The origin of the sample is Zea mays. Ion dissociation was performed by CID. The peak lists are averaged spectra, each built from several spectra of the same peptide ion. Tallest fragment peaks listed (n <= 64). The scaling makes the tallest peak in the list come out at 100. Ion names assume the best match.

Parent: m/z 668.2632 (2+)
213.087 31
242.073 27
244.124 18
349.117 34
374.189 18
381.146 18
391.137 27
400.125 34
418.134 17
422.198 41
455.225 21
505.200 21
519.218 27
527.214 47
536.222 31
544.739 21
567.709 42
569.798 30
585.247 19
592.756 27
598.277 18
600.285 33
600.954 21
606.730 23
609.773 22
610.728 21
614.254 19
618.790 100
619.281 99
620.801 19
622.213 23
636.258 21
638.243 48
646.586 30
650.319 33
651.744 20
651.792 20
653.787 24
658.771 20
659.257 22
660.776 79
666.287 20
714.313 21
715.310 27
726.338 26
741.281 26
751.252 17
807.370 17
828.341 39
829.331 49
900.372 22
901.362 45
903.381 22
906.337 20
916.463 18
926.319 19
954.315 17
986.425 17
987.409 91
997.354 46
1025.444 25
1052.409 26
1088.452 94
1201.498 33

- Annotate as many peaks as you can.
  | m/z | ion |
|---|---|
| 349.117 | b3 |
| 418.134 | b4-H2O |
| 422.198 | y3 |
| 536.222 | y9-NH3^2 |
| 544.739 | y9^2 |
| 622.213 | b6 |
| 636.258 | precursor-CH4SO^2 |
| 650.319 | y5-CH4SO |
| 659.257 | precursor-H2O^2 |
| 714.313 | y5 |
| 751.252 | b7 |
| 829.331 | y6 |
| 900.372 | y7 |
| 987.409 | y8 |
| 997.354 | b9-CH4SO |
| 1088.452 | y9 |

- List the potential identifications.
  - SC(cam)TSADEYM(ox)QK - near certain, 99%

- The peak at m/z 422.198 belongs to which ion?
  The ion y3 gives the peak at m/z 422.198; it corresponds to the last 3 residues (MQK), charge 1+.